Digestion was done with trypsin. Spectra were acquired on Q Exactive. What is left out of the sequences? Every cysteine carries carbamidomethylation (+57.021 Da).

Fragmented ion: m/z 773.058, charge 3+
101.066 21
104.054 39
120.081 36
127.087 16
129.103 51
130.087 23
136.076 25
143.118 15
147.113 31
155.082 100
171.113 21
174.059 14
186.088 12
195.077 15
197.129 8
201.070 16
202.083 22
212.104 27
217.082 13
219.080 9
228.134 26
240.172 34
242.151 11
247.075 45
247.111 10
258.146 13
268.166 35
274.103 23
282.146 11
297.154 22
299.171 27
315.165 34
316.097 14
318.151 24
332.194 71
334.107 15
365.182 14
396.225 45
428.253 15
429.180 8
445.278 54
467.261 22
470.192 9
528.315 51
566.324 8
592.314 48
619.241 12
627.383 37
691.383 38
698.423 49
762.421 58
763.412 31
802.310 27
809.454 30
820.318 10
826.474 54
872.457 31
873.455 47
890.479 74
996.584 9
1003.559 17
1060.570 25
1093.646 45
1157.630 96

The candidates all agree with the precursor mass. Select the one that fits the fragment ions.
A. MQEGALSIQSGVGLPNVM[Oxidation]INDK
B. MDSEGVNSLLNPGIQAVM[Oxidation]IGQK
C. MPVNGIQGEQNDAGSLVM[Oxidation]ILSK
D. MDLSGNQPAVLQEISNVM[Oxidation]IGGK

B = MDSEGVNSLLNPGIQAVM[Oxidation]IGQK. The number of matched b and y ions is 1 for A, 13 for B, 1 for C and 2 for D.

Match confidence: near certain, 99%
What each peak is:
y1: 147.11
y3: 332.19
y4: 445.28
y5: 592.31
y6: 691.38
y7: 762.42
y8: 890.48
y9: 1003.56
y11: 1157.63
b2: 247.08
b3: 334.11
b6: 619.24
b8: 820.32
y1-H2O: 129.10
y1-NH3: 130.09
y2-NH3: 258.15
y3-NH3: 315.17
y4-NH3: 428.25
y5-CH4SO: 528.32
y6-CH4SO: 627.38
y7-CH4SO: 698.42
y8-NH3: 873.46
y10-CH4SO: 996.58
y11-CH4SO: 1093.65
b3-H2O: 316.10
b8-H2O: 802.31
a2: 219.08
PG-CO internal: 127.09
GI-CO internal: 143.12
PG internal: 155.08
GI internal: 171.11
GQ internal: 186.09
NS internal: 202.08
NP internal: 212.10
SE internal: 217.08
LN internal: 228.13
IQ internal: 242.15
VM[Oxidation] internal: 247.11
PGI internal: 268.17
SEG internal: 274.10
GIQ internal: 299.17
AVM[Oxidation] internal: 318.15
PGIQ internal: 396.23
PGIQA internal: 467.26
immonium M: 104.05